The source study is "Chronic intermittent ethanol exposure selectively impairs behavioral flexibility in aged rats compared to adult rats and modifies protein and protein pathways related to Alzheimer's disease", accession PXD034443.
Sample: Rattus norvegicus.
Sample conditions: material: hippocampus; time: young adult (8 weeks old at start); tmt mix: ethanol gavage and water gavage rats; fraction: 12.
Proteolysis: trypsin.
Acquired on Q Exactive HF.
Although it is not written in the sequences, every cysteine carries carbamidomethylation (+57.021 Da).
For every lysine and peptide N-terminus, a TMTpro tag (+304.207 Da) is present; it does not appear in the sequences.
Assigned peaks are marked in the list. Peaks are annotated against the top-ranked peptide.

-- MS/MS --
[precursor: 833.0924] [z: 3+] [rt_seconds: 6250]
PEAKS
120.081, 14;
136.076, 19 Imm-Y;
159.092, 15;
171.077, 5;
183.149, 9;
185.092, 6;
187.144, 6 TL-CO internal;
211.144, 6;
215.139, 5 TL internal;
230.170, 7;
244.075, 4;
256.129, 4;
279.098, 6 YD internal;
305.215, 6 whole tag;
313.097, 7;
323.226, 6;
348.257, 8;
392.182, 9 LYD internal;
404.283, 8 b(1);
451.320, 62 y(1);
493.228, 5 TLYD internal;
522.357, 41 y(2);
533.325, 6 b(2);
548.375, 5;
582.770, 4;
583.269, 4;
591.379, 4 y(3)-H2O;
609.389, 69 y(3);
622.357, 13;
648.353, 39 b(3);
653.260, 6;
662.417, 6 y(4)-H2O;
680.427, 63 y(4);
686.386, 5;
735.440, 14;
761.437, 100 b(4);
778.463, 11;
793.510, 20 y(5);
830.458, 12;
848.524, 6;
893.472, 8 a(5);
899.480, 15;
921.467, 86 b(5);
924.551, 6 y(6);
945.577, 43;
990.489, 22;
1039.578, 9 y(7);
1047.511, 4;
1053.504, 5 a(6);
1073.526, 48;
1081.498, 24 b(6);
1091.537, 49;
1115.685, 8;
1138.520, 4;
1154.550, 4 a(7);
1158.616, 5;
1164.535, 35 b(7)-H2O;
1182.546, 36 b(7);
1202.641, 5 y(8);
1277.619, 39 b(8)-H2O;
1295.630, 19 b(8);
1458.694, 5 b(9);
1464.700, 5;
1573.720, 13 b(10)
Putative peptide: VEDLCCTLYDMLASAK (prob. 99%)
Modified residues: only the fixed ones; Formula: C95[13C]14H179N21[15N]4O34S3; Calculated mass: 2496.2560 Da; Precursor error: -0.2 ppm; Matched intensity: 67%; Backbone bonds with an ion: 15 of 15; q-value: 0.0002; From protein: Activating signal cointegrator 1 complex subunit 3 (Ascc3, F1LPQ2); Residues: 244-259; Neutral mass: 2496.255 Da